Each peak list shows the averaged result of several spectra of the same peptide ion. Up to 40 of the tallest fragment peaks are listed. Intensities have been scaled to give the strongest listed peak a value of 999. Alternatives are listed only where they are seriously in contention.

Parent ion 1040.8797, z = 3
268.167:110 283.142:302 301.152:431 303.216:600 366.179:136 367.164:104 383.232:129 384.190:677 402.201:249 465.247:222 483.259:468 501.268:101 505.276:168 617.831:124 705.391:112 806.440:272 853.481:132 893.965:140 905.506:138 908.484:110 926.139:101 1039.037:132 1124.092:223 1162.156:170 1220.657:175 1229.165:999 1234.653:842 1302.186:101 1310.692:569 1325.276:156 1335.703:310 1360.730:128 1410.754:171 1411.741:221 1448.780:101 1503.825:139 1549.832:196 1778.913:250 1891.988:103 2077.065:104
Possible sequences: {"NSVTVYPIGIGQLGGDTLTPTMVTTVSDKR": "high, 99%"}
Formula: C135H226N36O46S
Calculated monoisotopic mass: 3119.6173 Da
Explained intensity: 81%
Bond coverage: 17 of 29
From protein: Probable L,D-transpeptidase YcfS (ycfS, P75954)
Location: 121-150
Residues whose order the peaks leave open: N1-V3, P7-I8, G9-I10, G11-Q12, G14-D16, P20-M22, T25-V26, S27-D28, K29-R30
Ions assigned: 1229.165 y24++, 1234.653 y11, 384.190 b4-H2O, 303.216 y2, 1310.692 y25++, 483.259 b5-H2O, 301.152 b3, 1335.703 y12, 283.142 b3-H2O, 806.440 y7, 1778.913 y17, 402.201 b4, 1124.092 y22++, 1549.832 y14, 1220.657 y24-NH3++, 1410.754 y27++, 505.276 y4, 905.506 y8, 1039.037 y20++, 617.831 y11++, 705.391 y6, 268.167 internal-PIG, 2077.065 y20, 1891.988 y18, 1448.780 y13, 501.268 b5, 1302.186 y25-NH3++

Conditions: The analysed material came from Escherichia coli. The method of fragmentation was HCD.